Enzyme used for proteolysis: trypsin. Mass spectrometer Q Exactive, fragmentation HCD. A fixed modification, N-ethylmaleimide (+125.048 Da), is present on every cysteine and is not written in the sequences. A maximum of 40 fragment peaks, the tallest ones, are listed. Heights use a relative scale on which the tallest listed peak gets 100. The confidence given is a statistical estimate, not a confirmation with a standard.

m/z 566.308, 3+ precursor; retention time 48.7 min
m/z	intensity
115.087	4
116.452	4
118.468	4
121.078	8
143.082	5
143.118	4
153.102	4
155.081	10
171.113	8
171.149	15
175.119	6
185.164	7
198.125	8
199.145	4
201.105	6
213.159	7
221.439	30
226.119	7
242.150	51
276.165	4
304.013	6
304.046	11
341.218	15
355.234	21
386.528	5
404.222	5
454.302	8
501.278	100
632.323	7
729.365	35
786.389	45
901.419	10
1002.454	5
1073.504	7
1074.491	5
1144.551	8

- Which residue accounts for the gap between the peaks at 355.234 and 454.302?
  Taking the difference yields 99.068, in agreement with valine (V), residue mass 99.068.

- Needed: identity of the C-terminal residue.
  Arginine [R].

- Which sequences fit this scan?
  GAILVVAATDGPMPQTR - firm

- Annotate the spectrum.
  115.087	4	int. AA-CO
116.452	4	?
118.468	4	?
121.078	8	?
143.082	5	int. AA
143.118	4	int. VA-CO
153.102	4	?
155.081	10	int. GP
171.113	8	int. VA
171.149	15	int. VV-CO
175.119	6	y1
185.164	7	int. LV-CO
198.125	8	int. PQ-CO
199.145	4	int. VV
201.105	6	?
213.159	7	int. LV
221.439	30	?
226.119	7	int. PQ
242.150	51	b3
276.165	4	y2
304.013	6	?
304.046	11	?
341.218	15	int. VVAA
355.234	21	b4
386.528	5	?
404.222	5	y3
454.302	8	b5
501.278	100	y4
632.323	7	y5
729.365	35	y6
786.389	45	y7
901.419	10	y8
1002.454	5	y9
1073.504	7	y10
1074.491	5	?
1144.551	8	y11

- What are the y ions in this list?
  y1, y2, y3, y4, y5, y6, y7, y8, y9, y10 and y11.

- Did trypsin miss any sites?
  The peptide contains none.

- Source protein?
  Elongation factor Tu (tufA, P0A6N3), residues 101 to 117.

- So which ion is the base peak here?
  The peak at m/z 501.278 is y4: the last 4 residues (PQTR), charge 1+.